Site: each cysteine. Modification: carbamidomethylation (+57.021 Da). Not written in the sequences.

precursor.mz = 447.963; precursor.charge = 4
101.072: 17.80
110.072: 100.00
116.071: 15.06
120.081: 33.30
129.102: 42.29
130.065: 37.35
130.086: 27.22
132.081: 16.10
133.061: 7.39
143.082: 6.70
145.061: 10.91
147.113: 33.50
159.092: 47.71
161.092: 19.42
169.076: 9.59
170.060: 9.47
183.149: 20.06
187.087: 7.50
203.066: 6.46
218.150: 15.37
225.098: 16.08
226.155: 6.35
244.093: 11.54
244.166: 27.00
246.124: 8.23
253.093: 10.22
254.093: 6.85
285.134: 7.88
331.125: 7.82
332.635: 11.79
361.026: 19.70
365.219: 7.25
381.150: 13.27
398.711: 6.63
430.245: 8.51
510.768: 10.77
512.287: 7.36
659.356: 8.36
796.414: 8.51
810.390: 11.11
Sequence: DGWHSWPIDHQWPK, 90%
Modified residues: none; Chemical formula: C85H109N23O21; Matched intensity: 51%; Bonds covered: 5 of 13; Protein's organism: Equus caballus
Assigned peaks: {"147.113": "y1", "244.166": "y2", "430.245": "y3", "810.390": "y6", "510.768": "y8(2+)", "129.102": "y1-H2O", "130.086": "y1-NH3", "226.155": "y2-H2O", "145.061": "a2", "381.150": "int. DHQ", "101.072": "immonium Q", "110.072": "immonium H", "159.092": "immonium W"}
Likely interfering peptide: TSDQIHFFFAK, charge 3, m/z 447.56; its peaks: y2 218.150, y3 365.219, y4 512.287, y5 659.356, y6 796.414

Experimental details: Biological source: Equus caballus. Sample details: material: synovial fluid; extract: native (no depletion). The digestion used trypsin. Instrument used: Q Exactive.